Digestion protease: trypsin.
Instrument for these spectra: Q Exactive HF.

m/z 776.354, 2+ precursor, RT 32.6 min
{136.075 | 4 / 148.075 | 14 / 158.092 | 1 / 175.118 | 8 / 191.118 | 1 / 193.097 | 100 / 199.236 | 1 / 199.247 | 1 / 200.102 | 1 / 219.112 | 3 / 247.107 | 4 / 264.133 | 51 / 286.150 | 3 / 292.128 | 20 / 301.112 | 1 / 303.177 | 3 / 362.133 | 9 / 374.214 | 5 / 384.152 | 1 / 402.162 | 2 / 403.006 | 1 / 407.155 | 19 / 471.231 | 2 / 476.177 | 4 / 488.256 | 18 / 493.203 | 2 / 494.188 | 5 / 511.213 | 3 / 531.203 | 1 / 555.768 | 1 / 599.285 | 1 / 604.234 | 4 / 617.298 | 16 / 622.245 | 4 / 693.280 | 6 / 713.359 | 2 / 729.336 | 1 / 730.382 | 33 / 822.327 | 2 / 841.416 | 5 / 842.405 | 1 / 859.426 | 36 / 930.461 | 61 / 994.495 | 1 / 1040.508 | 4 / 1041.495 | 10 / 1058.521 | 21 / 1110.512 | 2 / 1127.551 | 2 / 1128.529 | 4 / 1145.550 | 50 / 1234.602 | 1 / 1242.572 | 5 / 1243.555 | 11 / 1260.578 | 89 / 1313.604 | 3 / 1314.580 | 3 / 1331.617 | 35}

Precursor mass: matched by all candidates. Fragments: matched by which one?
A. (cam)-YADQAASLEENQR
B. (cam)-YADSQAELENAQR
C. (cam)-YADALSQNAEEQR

Answer: B

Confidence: high, 85%
Fragment annotation:
mz,ion
175.118,y(1)+
303.177,y(2)+
374.214,y(3)+
488.256,y(4)+
617.298,y(5)+
730.382,y(6)+
859.426,y(7)+
930.461,y(8)+
1058.521,y(9)+
1145.550,y(10)+
1260.578,y(11)+
1331.617,y(12)+
292.128,b(2)+
407.155,b(3)+
494.188,b(4)+
622.245,b(5)+
693.280,b(6)+
822.327,b(7)+
158.092,y(1)-NH3+
286.150,y(2)-NH3+
471.231,y(4)-NH3+
599.285,y(5)-H2O+
713.359,y(6)-NH3+
841.416,y(7)-H2O+
842.405,y(7)-NH3+
1040.508,y(9)-H2O+
1041.495,y(9)-NH3+
1128.529,y(10)-NH3+
1242.572,y(11)-H2O+
1243.555,y(11)-NH3+
1313.604,y(12)-H2O+
1314.580,y(12)-NH3+
476.177,b(4)-H2O+
604.234,b(5)-H2O+
193.097,a(1)+
264.133,a(2)+
200.102,int. QA
402.162,int. ADSQ
136.075,Imm-Y